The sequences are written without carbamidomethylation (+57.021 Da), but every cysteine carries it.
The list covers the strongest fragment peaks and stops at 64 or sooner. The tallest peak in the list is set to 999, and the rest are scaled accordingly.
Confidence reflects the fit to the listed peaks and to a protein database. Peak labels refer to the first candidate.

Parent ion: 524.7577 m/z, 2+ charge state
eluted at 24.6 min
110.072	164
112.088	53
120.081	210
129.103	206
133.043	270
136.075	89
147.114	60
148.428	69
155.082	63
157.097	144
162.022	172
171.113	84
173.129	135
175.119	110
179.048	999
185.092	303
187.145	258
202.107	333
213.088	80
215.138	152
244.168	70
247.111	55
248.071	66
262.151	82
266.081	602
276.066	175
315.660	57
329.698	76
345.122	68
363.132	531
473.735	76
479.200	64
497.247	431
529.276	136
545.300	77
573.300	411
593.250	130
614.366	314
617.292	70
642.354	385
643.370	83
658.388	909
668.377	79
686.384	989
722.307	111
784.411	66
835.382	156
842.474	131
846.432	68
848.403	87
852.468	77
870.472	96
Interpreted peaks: 112.088 Imm-R-NH3, 133.043 Imm-C(cam), 173.129 a2, 179.048 y1, 248.071 y2-H2O, 266.081 y2, 345.122 y3-H2O, 363.132 y3, 573.300 b5, 658.388 a6, 668.377 b6-H2O, 686.384 b6, 842.474 a8, 848.403 y7, 852.468 b8-H2O, 870.472 b8
ID: TVRDTLPSC [99%]
Chemical formula: C42H73N13O16S | Precursor mass error: -1.0 ppm | Share of listed intensity explained: 52% | Source protein: N-acetylmuramoyl-L-alanine amidase (PGLYRP2, Q96PD5) | Taxon: Homo sapiens | Neutral mass: 1047.501 Da

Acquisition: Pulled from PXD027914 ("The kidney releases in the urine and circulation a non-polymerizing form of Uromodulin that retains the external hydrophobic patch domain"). Derived from Homo sapiens. The sample: material: urine; method: Orbitrap Exploris 480, FAIMS 3 compensation voltages, 180 min gradient. Cleaved with trypsin. The technique used to fragment the peptides was HCD.